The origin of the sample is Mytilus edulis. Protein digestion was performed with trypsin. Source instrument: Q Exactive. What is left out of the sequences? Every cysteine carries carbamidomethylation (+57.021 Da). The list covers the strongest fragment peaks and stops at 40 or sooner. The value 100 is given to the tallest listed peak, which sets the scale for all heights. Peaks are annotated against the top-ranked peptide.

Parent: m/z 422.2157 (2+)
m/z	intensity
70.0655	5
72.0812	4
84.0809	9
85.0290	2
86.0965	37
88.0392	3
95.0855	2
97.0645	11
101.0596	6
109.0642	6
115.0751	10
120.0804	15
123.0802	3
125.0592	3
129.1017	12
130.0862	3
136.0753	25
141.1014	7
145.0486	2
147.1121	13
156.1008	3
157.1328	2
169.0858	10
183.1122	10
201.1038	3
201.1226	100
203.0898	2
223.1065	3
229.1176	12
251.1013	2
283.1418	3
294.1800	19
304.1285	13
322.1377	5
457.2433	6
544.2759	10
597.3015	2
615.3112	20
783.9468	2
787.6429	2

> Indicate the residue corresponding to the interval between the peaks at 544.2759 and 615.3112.
For a gap of 71.0353, the match is alanine (A), with residue mass 71.0371.

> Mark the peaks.
147.1121	y1
294.1800	y2
457.2433	y3
544.2759	y4
615.3112	y5
229.1176	b2
129.1017	y1-H2O
130.0862	y1-NH3
597.3015	y5-H2O
88.0392	a1
201.1226	a2
223.1065	int(SY-CO)
251.1013	int(SY)
304.1285	int(ASY-H2O)
322.1377	int(ASY)
84.0809	imm K-NH3
86.0965	imm L/I
120.0804	imm F
136.0753	imm Y

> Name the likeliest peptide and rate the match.
DLASYFK
Est. probability: 99%

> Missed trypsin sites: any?
Zero.

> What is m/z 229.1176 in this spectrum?
The ion b2 gives the peak at m/z 229.1176; it corresponds to the first 2 residues (DL), charge 1+.